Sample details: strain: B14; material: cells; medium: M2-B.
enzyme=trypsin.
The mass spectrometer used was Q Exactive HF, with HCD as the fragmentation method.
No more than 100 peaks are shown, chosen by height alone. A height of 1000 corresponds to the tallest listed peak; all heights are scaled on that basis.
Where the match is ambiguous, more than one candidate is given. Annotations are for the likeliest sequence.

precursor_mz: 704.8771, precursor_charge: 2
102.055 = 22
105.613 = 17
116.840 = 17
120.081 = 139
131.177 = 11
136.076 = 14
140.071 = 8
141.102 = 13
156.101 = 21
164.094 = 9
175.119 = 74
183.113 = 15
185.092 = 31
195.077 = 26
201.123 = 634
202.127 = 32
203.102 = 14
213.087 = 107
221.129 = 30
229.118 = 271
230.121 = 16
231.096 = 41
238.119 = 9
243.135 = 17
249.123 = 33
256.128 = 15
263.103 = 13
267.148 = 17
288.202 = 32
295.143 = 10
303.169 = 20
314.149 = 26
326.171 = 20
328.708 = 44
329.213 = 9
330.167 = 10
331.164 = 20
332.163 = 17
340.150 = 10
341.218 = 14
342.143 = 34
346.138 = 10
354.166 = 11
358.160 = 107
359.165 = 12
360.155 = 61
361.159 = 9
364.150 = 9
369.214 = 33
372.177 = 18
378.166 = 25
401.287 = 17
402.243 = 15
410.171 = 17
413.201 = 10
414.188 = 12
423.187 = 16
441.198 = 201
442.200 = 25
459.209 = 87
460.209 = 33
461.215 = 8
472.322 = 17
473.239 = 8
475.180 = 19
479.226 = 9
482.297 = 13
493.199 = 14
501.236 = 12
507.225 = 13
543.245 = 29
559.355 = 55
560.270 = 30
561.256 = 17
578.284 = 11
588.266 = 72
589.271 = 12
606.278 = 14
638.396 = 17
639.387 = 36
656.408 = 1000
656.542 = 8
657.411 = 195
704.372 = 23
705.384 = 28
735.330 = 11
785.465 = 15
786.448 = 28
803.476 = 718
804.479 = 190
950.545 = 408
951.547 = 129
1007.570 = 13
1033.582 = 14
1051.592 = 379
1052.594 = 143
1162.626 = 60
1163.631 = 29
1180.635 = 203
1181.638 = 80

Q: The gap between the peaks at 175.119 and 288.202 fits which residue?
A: Measured gap 113.083 versus residue mass 113.084: a match to leucine or isoleucine (L/I).

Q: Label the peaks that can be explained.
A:
| m/z | ion |
|---|---|
| 102.055 | immonium E |
| 120.081 | immonium F |
| 175.119 | y1 |
| 185.092 | int. PS |
| 201.123 | a2 |
| 202.127 | a2 M+1 |
| 203.102 | int. ET-CO |
| 213.087 | int. ET-H2O |
| 221.129 | int. TF-CO |
| 229.118 | b2 |
| 230.121 | b2 M+1 |
| 231.096 | int. ET |
| 238.119 | int. PSA-H2O |
| 243.135 | int. IE |
| 249.123 | int. TF |
| 256.128 | int. PSA |
| 267.148 | int. FF-CO |
| 288.202 | y2 |
| 295.143 | int. FF |
| 314.149 | int. FPS-H2O |
| 328.708 | y6²⁺ |
| 330.167 | a3 |
| 332.163 | int. FPS |
| 340.150 | b3-H2O |
| 358.160 | b3 |
| 359.165 | b3 M+1 |
| 360.155 | int. ETF-H2O |
| 361.159 | int. ETF-H2O M+1 |
| 369.214 | int. PSAI |
| 378.166 | int. ETF |
| 401.287 | y3 |
| 402.243 | y7²⁺ |
| 441.198 | b4-H2O |
| 442.200 | b4-H2O M+1 |
| 459.209 | b4 |
| 460.209 | b4 M+1 |
| 461.215 | b4 M+2 |
| 472.322 | y4 |
| 479.226 | int. FFPS |
| 482.297 | int. PSAIL |
| 559.355 | y5 |
| 578.284 | a5 |
| 588.266 | b5-H2O |
| 589.271 | b5-H2O M+1 |
| 606.278 | b5 |
| 638.396 | y6-H2O |
| 639.387 | y6-NH3 |
| 656.408 | y6 |
| 657.411 | y6 M+1 |
| 735.330 | b6-H2O |
| 785.465 | y7-H2O |
| 786.448 | y7-NH3 |
| 803.476 | y7 |
| 804.479 | y7 M+1 |
| 950.545 | y8 |
| 951.547 | y8 M+1 |
| 1033.582 | y9-H2O |
| 1051.592 | y9 |
| 1052.594 | y9 M+1 |
| 1162.626 | y10-H2O |
| 1163.631 | y10-H2O M+1 |
| 1180.635 | y10 |
| 1181.638 | y10 M+1 |

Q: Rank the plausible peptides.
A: DIETFFPSAILR
Confidence: almost certain